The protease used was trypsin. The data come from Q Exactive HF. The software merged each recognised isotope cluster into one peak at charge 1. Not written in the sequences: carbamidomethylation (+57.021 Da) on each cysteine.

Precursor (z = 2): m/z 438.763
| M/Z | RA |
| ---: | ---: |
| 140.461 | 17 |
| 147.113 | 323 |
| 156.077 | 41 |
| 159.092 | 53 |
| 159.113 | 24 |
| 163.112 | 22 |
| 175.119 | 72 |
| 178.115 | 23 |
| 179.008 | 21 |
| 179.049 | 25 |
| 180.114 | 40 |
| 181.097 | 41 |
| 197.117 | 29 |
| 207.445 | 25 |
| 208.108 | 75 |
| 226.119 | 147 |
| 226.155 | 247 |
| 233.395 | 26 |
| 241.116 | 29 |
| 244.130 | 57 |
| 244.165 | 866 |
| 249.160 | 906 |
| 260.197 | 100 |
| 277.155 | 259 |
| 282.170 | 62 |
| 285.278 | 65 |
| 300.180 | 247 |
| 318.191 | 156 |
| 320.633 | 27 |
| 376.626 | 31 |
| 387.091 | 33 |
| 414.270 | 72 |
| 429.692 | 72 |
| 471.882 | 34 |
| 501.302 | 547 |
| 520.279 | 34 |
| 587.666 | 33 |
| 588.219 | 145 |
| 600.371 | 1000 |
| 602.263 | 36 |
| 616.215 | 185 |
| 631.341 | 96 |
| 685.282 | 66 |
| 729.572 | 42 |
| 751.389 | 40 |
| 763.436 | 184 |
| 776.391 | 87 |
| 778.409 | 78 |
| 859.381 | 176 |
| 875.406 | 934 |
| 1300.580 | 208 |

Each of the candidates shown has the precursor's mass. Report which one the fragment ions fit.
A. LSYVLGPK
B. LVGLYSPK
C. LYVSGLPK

C, i.e. LYVSGLPK. Matched b and y fragment ions: 4 for A, 3 for B and 8 for C.

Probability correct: 99%
Annotated peaks: y1 at 147.113, internal VSG-18 at 226.119, y2-18 at 226.155, internal VSG at 244.130, y2 at 244.165, a2 at 249.160, b2 at 277.155, y4 at 414.270, y5 at 501.302, b5 at 520.279, y6 at 600.371, y7 at 763.436